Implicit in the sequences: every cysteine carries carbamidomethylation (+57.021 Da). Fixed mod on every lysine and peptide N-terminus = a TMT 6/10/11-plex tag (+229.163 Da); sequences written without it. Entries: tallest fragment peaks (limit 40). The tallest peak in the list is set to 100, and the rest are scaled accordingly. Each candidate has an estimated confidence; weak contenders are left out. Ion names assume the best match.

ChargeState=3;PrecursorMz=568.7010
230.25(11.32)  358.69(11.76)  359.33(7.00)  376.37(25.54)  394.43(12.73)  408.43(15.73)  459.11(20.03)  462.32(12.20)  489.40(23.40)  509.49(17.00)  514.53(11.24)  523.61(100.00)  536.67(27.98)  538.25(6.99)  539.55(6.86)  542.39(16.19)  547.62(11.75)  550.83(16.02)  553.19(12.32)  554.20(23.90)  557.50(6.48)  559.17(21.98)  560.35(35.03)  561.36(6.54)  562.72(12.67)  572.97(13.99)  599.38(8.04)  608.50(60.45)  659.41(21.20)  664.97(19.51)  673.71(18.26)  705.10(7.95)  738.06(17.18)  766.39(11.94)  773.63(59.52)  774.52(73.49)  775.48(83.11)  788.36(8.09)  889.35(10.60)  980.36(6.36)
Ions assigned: 358.69: b2^2, 376.37: y1, 408.43: b3^2, 459.11: b4^2, 489.40: y2, 514.53: b5-H2O^2, 523.61: b5^2, 542.39: y3-H2O, 560.35: y3, 561.36: y3 13C, 562.72: prec-H2O^3, 572.97: b6^2, 599.38: b7-H2O^2, 608.50: b7^2, 659.41: y4, 673.71: y8^2, 788.36: y5
Interpretation: EKVTEVALK [confident]
Precursor mass error: +0.6 ppm
Intensity explained: 46%
Bond coverage: 8 of 8
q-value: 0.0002
Organism: Homo sapiens

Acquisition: The analysed material came from Homo sapiens. The sample: run type: fraction series; material: hiPSC-derived pancreatic endocrine cells and adult pancreatic islets (mixed in TMT pool); extract: basic pH reversed-phase peptide fraction. The sample was digested using trypsin. Tandem mass spectra were obtained on Orbitrap Fusion by means of CID fragmentation. Fragment masses are of low resolution, good to about 0.5 m/z.